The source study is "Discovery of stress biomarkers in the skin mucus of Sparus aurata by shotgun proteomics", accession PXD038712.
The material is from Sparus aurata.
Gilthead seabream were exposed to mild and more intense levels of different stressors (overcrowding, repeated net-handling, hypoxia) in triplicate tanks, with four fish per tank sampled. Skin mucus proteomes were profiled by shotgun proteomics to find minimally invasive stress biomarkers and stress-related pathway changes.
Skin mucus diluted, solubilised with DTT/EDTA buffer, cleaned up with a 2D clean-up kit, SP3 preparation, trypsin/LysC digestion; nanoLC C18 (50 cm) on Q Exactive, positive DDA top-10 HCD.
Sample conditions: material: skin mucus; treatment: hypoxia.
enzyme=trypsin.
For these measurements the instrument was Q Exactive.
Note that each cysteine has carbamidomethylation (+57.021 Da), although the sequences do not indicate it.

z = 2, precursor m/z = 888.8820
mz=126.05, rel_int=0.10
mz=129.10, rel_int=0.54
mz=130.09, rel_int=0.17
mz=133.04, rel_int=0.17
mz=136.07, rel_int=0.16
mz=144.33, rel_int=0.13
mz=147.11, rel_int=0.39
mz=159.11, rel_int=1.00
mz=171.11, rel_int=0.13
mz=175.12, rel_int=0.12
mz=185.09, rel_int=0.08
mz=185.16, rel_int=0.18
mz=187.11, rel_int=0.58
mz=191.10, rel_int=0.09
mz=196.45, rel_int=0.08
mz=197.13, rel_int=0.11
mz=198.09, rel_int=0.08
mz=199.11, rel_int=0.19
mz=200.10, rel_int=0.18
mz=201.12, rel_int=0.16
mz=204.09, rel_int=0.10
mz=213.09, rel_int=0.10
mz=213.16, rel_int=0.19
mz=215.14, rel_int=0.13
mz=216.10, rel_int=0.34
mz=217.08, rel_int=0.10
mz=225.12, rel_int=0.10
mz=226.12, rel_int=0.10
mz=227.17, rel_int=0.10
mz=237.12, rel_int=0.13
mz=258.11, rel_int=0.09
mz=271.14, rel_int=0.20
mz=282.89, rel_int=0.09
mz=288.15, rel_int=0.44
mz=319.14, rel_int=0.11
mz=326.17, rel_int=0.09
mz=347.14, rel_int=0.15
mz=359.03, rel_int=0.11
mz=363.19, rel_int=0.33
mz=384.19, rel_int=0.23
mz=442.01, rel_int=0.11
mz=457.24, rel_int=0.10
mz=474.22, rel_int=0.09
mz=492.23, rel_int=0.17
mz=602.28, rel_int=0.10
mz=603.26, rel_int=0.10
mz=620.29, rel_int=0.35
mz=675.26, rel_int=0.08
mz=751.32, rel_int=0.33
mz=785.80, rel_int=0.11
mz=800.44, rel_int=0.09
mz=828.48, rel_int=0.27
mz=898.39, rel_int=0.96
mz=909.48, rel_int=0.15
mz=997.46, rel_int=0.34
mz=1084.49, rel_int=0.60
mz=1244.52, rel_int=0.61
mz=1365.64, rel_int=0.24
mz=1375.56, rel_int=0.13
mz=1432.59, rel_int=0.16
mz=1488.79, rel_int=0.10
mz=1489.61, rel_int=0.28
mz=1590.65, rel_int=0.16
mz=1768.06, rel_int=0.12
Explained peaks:
147.11 → y1
363.19 → y3
492.23 → y4
620.29 → y5
751.32 → y6
898.39 → y7
997.46 → y8
1084.49 → y9
1244.52 → y10
1375.56 → y11
1432.59 → y12
1489.61 → y13
1590.65 → y14
187.11 → b2
288.15 → b3
129.10 → y1-H2O
130.09 → y1-NH3
474.22 → y4-H2O
602.28 → y5-H2O
603.26 → y5-NH3
384.19 → b5-H2O
675.26 → b7-H2O
159.11 → a2
198.09 → internal TGG-H2O
201.12 → internal VT
216.10 → internal TGG
217.08 → internal ES
258.11 → internal QE
347.14 → internal CSV
133.04 → imm(C(cam))
Call: SVTGGMCSVFMQESEK
Est. probability: 99%
Mods: only the fixed ones
Error: -1.9 ppm
Bonds covered: 13 of 15
Protein match: Transcription elongation factor SPT5 (SUPT5H, A0A671TUX4)
Location: 1010-1025
Organism: Sparus aurata
Order taken from the database: S1-V2, S14-E15